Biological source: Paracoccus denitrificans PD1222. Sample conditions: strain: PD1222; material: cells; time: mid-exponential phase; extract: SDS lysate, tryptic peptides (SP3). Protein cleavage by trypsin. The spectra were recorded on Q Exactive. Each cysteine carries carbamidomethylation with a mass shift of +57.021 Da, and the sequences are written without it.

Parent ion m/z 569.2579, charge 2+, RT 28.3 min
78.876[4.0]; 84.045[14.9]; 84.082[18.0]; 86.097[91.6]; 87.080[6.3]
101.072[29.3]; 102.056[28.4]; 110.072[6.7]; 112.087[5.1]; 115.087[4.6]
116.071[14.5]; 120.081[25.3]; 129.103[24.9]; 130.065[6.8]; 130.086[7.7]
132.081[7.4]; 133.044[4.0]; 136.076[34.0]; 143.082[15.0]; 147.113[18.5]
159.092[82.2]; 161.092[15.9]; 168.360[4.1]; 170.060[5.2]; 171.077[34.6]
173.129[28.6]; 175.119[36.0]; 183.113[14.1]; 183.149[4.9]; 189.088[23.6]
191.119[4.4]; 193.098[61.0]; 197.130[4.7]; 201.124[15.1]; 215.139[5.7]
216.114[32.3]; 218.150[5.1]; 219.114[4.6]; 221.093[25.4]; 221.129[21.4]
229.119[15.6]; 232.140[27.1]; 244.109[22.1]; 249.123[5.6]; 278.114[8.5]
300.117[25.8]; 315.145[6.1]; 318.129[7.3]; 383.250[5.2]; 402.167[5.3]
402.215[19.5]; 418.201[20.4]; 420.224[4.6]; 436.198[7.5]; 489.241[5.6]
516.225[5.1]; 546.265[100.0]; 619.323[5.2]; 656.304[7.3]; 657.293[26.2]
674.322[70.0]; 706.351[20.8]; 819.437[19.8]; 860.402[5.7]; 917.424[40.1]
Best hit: GYGWQGAGEGR
Confidence: 99%
Modifications: none
Monoisotopic mass: 1136.4999 Da
Explained intensity: 53%
Backbone bonds with an ion: 8 of 10
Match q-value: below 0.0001
Organism: Paracoccus denitrificans
Residues whose order the peaks leave open: G1-Y2, G8-E9
What each peak is:
* 84.05 = E-H2O immonium
* 101.07 = Q immonium
* 102.06 = E immonium
* 112.09 = R-NH3 immonium
* 136.08 = Y immonium
* 159.09 = W immonium
* 175.12 = y1+
* 193.10 = a2+
* 216.11 = GW-CO internal
* 221.09 = b2+
* 232.14 = y2+
* 244.11 = GW internal
* 278.11 = b3+
* 315.15 = WQ internal
* 418.20 = y4+
* 489.24 = y5+
* 546.27 = y6+
* 657.29 = y7-NH3+
* 674.32 = y7+
* 860.40 = y8+
* 917.42 = y9+